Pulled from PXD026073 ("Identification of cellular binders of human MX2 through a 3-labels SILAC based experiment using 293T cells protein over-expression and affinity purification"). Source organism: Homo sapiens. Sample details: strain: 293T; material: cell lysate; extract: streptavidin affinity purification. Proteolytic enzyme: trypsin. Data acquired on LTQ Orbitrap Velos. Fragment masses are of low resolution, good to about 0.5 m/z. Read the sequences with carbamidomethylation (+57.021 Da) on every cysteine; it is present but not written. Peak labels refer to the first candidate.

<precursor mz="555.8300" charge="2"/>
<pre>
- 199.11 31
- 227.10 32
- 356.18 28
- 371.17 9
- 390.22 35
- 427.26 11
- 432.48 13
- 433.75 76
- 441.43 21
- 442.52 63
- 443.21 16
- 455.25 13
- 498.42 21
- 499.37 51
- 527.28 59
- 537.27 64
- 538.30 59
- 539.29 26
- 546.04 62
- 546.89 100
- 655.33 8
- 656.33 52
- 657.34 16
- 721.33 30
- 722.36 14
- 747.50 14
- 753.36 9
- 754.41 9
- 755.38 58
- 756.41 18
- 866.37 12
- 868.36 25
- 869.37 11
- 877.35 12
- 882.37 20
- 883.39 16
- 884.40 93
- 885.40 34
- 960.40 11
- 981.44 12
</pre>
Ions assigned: y4 390.22, y5 +H 527.28, y6 +E 656.33, y7 +V 755.38, y8 +E 884.40, y8++ 443.21, y9++ +L 499.37, b2 +LL 227.10, b3 +E 356.18, b4 +V 455.25, b6 +EH 721.33, b9 +PAA 960.40, y8-H2O 866.37, a2 199.11, a4 427.26, precursor-H2O++ 546.89, y6 13C 657.34, b6 13C 722.36, y7 13C 756.41, y8 13C 885.40
Candidate sequences:
1) LLEVEHPAAK(+4) - 90%
Molecular formula: C50H79[2H]4N13O15
Explained intensity: 57%
Bond coverage: 7 of 9
From protein: T-complex protein 1 subunit alpha (TCP1, P17987)
Residues: 64-73
Species: Homo sapiens
Stretches of unproven order: P7-A9